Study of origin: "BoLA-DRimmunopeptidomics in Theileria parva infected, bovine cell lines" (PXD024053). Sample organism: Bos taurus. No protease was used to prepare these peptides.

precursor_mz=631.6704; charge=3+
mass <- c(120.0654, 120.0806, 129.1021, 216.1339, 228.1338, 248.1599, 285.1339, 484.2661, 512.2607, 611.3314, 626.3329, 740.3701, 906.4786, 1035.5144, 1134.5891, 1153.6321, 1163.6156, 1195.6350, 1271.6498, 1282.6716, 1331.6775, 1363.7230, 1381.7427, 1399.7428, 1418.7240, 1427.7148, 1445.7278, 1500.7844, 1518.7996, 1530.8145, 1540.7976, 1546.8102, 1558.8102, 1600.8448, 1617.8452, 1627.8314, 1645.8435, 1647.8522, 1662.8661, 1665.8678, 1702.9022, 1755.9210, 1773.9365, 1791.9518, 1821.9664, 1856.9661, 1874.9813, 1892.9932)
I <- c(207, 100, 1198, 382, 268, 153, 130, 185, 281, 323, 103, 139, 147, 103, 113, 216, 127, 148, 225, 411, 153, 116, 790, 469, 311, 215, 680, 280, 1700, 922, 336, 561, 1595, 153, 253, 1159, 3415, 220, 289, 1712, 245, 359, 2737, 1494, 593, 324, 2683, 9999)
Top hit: AGVFHVEKNGRYSISKT
Estimated confidence: secure, 99%
Mods: none
Error: -0.6 ppm
Share of listed intensity explained: 78%
Backbone bonds with an ion: 11 of 16
Protein: CD44 antigen (CD44, Q29423)
Neutral mass: 1891.989 Da
Annotation: [(120.0654, "y1"), (248.1599, "y2"), (1153.6321, "y10"), (1282.6716, "y11"), (1381.7427, "y12"), (1518.7996, "y13"), (1665.8678, "y14"), (1821.9664, "y16"), (228.1338, "b3"), (512.2607, "b5"), (611.3314, "b6"), (740.3701, "b7"), (1195.6350, "b11"), (1445.7278, "b13"), (1558.8102, "b14"), (1645.8435, "b15"), (1773.9365, "b16"), (1363.7230, "y12-H2O"), (1500.7844, "y13-H2O"), (1647.8522, "y14-H2O"), (1427.7148, "b13-H2O"), (1540.7976, "b14-H2O"), (1627.8314, "b15-H2O"), (1755.9210, "b16-H2O"), (484.2661, "a5"), (1530.8145, "a14"), (1617.8452, "a15"), (1892.9932, "p"), (216.1339, "int(SK)"), (285.1339, "int(FH)"), (120.0806, "immonium F")]